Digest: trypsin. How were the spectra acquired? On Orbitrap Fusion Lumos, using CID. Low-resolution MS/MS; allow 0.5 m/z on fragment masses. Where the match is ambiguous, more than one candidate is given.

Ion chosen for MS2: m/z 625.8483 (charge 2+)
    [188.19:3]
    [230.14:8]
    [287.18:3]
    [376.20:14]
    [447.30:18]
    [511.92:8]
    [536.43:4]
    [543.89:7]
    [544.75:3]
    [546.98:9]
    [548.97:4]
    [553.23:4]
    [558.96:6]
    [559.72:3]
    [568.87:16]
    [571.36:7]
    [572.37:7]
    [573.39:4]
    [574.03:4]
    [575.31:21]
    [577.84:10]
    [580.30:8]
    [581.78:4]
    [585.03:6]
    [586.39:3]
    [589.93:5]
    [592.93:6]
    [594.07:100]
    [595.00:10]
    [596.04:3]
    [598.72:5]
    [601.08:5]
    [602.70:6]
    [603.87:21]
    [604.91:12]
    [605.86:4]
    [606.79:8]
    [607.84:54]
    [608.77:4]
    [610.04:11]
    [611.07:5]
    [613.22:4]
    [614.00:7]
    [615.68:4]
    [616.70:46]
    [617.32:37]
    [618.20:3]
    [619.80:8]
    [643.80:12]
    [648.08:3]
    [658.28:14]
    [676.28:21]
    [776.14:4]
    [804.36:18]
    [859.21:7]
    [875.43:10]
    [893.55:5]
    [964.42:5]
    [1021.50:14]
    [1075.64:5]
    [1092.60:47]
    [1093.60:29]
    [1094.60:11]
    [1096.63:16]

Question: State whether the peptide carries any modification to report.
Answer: The answer is yes: a TMT 6/10/11-plex tag on the N-terminus, carbamidomethylation on C2 and a TMT 6/10/11-plex tag on K7.

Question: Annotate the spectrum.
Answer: 376.20 [y1] | 447.30 [y2] | 964.42 [y6] | 287.18 [b1] | 676.28 [b4] | 875.43 [b6] | 658.28 [b4-H2O] | 575.31 [y3 or b3] | 804.36 [b5 or y5] | 616.70 [precursor-H2O^2+]

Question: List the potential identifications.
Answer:
#1 (tmt)-GC(cam)QTQAK(tmt)	0.95

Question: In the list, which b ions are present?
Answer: b1, b4 and b6.

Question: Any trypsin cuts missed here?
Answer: No, none.

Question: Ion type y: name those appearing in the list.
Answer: y1, y2 and y6.

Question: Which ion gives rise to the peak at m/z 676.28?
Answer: The signal at m/z 676.28 is annotated b4: the first 4 residues (GCQT), charge 1+.